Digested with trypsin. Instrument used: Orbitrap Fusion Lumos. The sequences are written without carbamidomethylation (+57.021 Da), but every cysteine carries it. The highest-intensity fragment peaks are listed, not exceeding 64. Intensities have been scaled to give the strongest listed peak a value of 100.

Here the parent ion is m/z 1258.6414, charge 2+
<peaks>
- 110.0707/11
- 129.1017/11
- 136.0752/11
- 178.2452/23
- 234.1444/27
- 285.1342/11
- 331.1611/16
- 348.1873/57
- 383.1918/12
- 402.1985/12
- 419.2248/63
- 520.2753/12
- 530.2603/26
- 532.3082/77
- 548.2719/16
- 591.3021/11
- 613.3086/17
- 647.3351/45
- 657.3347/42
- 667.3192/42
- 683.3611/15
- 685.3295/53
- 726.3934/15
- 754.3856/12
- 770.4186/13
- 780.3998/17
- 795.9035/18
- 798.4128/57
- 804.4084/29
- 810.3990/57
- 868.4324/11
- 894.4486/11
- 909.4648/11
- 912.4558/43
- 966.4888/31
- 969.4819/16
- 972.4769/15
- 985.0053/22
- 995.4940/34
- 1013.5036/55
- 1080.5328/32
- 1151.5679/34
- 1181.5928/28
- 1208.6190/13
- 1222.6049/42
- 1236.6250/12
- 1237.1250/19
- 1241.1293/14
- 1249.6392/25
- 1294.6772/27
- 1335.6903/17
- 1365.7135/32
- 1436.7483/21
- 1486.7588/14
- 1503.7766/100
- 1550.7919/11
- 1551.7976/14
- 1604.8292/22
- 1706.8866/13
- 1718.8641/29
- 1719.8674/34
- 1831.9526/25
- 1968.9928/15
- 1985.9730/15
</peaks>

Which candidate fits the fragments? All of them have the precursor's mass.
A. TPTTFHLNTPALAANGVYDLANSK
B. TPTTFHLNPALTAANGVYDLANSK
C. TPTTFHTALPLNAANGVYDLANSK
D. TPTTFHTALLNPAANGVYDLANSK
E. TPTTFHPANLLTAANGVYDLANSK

Answer: A (TPTTFHLNTPALAANGVYDLANSK).

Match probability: 0.99
Assignments:
- 110.07: Imm-H
- 129.10: y1-18
- 136.08: Imm-Y
- 234.14: y2
- 285.13: internal FH
- 331.16: y3-17
- 348.19: y3
- 383.19: b4-18
- 402.20: y4-17
- 419.22: y4
- 520.28: a5
- 530.26: b5-18
- 532.31: y5
- 548.27: b5
- 647.34: y6
- 657.33: a6
- 667.32: b6-18
- 683.36: b13^2
- 685.33: b6
- 770.42: a7
- 780.40: b7-18
- 795.90: b16-17^2
- 798.41: b7
- 804.41: b16^2
- 810.40: y7
- 894.45: b8-18
- 909.46: y8
- 912.46: b8
- 966.49: y9
- 985.01: y19^2
- 995.49: b9-18
- 1013.50: b9
- 1080.53: y10
- 1151.57: y11
- 1181.59: b11
- 1222.60: y12
- 1249.64: precursor-18^2
- 1294.68: b12
- 1335.69: y13
- 1365.71: b13
- 1436.75: b14
- 1486.76: y15-17
- 1503.78: y15
- 1550.79: b15
- 1551.80: b15 isotope
- 1604.83: y16
- 1706.89: b17
- 1718.86: y17
- 1719.87: y17 isotope
- 1831.95: y18